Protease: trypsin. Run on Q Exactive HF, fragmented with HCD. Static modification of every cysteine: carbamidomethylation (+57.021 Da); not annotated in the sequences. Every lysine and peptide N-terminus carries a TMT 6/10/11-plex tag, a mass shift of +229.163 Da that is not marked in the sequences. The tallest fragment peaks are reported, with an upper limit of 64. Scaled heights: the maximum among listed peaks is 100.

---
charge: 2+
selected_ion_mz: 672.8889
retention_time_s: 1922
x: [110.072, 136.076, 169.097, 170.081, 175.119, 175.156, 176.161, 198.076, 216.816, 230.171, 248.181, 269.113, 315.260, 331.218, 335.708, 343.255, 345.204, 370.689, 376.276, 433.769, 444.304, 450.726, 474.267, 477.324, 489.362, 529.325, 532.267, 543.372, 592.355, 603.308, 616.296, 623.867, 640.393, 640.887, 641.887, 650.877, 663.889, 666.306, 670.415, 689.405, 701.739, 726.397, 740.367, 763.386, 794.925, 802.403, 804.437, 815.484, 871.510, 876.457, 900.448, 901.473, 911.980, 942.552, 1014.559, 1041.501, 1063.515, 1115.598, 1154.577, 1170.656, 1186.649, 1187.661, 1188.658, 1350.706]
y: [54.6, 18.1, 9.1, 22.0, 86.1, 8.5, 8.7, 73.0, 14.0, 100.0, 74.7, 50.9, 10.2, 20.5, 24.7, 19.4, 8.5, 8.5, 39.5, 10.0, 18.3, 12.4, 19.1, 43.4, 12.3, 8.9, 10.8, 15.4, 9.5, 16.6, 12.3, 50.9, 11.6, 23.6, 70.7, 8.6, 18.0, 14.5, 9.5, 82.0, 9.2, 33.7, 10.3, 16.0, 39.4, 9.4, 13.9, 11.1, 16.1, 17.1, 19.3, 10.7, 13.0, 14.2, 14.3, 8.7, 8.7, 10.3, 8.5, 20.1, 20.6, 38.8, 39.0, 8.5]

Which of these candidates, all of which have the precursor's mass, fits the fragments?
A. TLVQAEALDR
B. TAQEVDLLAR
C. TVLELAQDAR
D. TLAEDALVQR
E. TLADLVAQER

A, namely TLVQAEALDR. The counts of b and y ions that match are 12 for A, 4 for B, 6 for C, 6 for D and 6 for E.

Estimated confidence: firm, 99%
Identified fragments: 175.12 y_1, 230.17 intact tag, 331.22 b_1, 444.30 b_2, 474.27 y_4, 543.37 b_3, 603.31 y_5, 663.89 prec-H2O 2+, 802.40 y_7, 871.51 b_6, 901.47 y_8, 942.55 b_7, 1014.56 y_9, 1170.66 b_9